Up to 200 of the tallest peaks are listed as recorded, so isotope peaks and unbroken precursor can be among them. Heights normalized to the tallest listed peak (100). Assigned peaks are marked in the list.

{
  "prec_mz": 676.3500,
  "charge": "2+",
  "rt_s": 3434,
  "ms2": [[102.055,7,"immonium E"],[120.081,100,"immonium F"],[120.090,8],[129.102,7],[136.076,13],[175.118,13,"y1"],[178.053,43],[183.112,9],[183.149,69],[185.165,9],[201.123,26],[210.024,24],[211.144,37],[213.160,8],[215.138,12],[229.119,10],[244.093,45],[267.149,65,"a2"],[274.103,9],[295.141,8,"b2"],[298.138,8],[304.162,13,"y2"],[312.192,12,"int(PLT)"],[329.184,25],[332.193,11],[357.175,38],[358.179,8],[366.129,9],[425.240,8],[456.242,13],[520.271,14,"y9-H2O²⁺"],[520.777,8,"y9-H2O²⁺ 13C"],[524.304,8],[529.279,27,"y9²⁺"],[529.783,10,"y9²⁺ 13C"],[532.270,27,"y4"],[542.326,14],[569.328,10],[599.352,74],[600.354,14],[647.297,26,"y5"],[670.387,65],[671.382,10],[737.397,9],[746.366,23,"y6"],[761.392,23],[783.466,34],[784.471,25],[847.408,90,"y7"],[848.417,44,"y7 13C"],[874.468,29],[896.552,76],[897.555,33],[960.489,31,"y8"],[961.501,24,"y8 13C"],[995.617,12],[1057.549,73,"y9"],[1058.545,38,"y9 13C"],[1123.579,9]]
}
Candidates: {"FFPLTVDVEER": 0.99}
PTMs: none; Formula: C63H94N14O19; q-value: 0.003; Source protein: Polyribonucleotide nucleotidyltransferase (pnp, A0A9R0UBP2); Location: 67-77; Observed mass: 1350.685 Da; Residues the ladder does not order: V8-E9

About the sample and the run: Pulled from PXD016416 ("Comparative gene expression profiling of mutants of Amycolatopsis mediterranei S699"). Material from Amycolatopsis mediterranei S699 was analysed. The sample: material: cells. Peptides were generated by digestion with trypsin. Instrument used: Q Exactive.